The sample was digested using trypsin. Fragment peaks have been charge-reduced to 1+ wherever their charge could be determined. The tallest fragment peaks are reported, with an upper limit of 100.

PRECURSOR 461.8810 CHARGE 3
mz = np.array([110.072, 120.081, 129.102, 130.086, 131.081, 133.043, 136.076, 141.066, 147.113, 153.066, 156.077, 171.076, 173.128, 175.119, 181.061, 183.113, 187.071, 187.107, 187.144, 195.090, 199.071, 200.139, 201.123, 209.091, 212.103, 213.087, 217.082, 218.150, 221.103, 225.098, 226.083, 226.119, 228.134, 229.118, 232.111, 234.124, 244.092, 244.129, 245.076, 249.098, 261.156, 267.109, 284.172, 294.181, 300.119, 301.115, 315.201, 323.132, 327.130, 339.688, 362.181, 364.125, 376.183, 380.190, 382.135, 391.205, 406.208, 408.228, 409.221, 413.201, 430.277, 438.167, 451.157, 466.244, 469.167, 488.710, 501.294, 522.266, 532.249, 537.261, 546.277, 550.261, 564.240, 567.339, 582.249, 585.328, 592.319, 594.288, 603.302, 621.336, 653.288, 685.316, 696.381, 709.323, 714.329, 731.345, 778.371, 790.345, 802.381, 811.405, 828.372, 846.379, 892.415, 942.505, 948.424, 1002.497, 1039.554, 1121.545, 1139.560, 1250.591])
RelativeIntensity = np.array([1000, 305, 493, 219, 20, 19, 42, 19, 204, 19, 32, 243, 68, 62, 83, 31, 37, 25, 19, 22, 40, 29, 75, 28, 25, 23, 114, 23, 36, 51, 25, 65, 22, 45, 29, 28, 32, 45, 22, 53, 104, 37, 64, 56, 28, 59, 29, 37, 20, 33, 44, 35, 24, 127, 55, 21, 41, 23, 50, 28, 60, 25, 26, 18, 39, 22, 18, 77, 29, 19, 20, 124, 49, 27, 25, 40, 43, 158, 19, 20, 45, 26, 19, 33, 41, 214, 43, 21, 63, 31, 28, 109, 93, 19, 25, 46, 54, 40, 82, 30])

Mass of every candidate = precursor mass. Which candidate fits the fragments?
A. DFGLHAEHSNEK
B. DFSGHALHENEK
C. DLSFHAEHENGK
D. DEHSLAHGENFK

D - DEHSLAHGENFK. Matched b and y ions: 2 for A, 2 for B, 2 for C and 16 for D.

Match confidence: secure
Explained peaks: 110.072 = H immonium; 129.102 = y1-H2O; 120.081 = F immonium; 130.086 = y1-NH3; 731.345 = y6; 147.113 = y1; 594.288 = y5; 217.082 = a2; 1139.560 = y10; 201.123 = int. SL; 173.128 = int. SL-CO; 802.381 = y7; 301.115 = int. GEN; 294.181 = y2; 382.135 = b3; 249.098 = int. EH-H2O; 225.098 = int. HS; 409.221 = int. HSLA; 564.240 = b5-H2O; 1002.497 = y9; 653.288 = b6; 714.329 = y6-NH3; 1121.545 = y10-H2O; 469.167 = b4; 267.109 = int. EH; 187.071 = int. GE; 364.125 = b3-H2O; 244.092 = int. EN; 183.113 = int. SL-H2O; 1250.591 = y11-H2O; 451.157 = b4-H2O; 582.249 = b5; 226.083 = b4-H2O^2+; 408.228 = y3; 488.710 = b9^2+; 245.076 = b2; 790.345 = b7; 537.261 = y4